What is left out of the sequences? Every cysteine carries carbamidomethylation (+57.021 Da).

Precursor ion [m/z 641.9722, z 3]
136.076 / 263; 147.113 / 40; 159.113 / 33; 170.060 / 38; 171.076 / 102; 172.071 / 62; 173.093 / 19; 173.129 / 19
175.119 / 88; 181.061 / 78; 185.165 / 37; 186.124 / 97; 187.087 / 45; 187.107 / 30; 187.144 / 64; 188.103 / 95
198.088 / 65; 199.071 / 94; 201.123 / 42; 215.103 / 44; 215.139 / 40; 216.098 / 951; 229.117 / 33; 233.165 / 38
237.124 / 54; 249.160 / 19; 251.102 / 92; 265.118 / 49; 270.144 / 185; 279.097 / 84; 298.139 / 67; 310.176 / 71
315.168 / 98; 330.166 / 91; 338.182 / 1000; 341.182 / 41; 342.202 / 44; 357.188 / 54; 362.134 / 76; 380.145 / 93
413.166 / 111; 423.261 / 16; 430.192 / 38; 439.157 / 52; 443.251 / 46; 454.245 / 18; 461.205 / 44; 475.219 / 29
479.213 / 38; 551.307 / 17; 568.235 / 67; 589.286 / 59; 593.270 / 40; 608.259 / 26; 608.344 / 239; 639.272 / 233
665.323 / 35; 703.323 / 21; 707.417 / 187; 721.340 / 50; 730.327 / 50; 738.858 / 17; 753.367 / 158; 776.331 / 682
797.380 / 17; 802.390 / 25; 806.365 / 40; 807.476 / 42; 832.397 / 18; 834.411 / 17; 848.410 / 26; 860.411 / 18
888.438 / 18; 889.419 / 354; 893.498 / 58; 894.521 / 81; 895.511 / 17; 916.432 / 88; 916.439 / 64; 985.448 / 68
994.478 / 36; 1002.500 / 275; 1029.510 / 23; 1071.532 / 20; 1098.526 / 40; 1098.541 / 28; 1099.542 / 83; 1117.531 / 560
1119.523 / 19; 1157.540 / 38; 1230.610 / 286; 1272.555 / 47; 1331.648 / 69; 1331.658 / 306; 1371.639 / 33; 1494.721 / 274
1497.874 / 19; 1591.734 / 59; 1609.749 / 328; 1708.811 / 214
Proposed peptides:
1. TNVDYTIDLLHAS[Formyl]DYR | highly likely
Monoisotopic mass: 1922.9010 Da; Bonds covered: 13 of 15; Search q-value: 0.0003
Fragment matches:
| m/z | ion |
|---|---|
| 136.076 | Y immonium |
| 175.119 | y1 |
| 187.107 | internal VD-CO |
| 187.144 | internal TI-CO |
| 188.103 | a2 |
| 198.088 | b2-H2O |
| 199.071 | b2-NH3 |
| 201.123 | internal ID-CO |
| 215.103 | internal VD |
| 215.139 | internal TI |
| 216.098 | b2 |
| 229.117 | internal ID |
| 237.124 | internal YT-CO |
| 251.102 | internal DY-CO |
| 265.118 | internal YT |
| 279.097 | internal DY |
| 298.139 | b3-NH3 |
| 315.168 | b3 |
| 330.166 | internal TID |
| 338.182 | y2 |
| 342.202 | internal IDL |
| 362.134 | internal DYT-H2O |
| 380.145 | internal DYT |
| 413.166 | b4-NH3 |
| 430.192 | b4 |
| 439.157 | internal HAS[Formyl]D |
| 443.251 | internal TIDL |
| 479.213 | internal VDYT |
| 568.235 | y4 |
| 639.272 | y5 |
| 738.858 | y12-H2O++ |
| 776.331 | y6 |
| 889.419 | y7 |
| 1002.500 | y8 |
| 1117.531 | y9 |
| 1230.610 | y10 |
| 1331.658 | y11 |
| 1494.721 | y12 |
| 1591.734 | y13-H2O |
| 1609.749 | y13 |
| 1708.811 | y14 |

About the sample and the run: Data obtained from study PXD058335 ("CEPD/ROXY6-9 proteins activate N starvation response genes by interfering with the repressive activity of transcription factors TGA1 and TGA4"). Source organism: Arabidopsis thaliana. Recorded for this sample: strain: Col-0; material: root; treatment: biotin 150 µM, 1 h; extract: streptavidin pull-down of biotinylated proteins. Proteins were digested with trypsin. What were the spectra measured on? Q Exactive HF. Charge deconvolution was applied to those fragments whose charge was readable.